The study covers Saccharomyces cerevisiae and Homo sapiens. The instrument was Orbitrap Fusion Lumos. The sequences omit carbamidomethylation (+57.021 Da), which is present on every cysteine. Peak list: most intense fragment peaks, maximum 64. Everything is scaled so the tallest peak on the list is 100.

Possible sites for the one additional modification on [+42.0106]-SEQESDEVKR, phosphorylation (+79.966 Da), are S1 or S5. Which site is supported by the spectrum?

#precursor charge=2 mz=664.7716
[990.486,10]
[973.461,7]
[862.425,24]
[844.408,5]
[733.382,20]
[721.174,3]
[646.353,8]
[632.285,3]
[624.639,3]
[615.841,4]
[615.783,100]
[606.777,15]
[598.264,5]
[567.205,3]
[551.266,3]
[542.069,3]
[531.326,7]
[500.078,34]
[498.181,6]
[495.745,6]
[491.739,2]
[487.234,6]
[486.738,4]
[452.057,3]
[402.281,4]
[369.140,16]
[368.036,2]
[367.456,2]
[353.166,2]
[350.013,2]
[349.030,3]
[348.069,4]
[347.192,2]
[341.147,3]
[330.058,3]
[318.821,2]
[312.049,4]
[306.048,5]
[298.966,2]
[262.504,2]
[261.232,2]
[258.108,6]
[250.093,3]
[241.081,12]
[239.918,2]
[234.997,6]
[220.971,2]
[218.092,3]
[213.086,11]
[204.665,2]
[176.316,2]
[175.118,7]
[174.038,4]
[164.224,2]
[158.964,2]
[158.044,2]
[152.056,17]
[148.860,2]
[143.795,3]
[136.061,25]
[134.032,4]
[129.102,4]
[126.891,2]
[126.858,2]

The site turns out to be S1: [+42.0106]-S[+79.9663]EQESDEVKR. The modification must be on S1, not on S5, to fit y6 at 733.382, y7 at 862.425 and y8 at 990.486.

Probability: 99%
Peak identities:
y1 175.118
y3 402.281
y4 531.326
y5 646.353
y6 733.382
y7 862.425
y8 990.486
y8++ 495.745
y7-H2O 844.408
y8-NH3 973.461
y8-H2O++ 486.738
y8-NH3++ 487.234
y9-H2O++ 551.266
b2-H3PO4 241.081
b3-H3PO4 369.140
b4-H3PO4 498.181
p-H3PO4++ 615.783
int(EQ) 258.108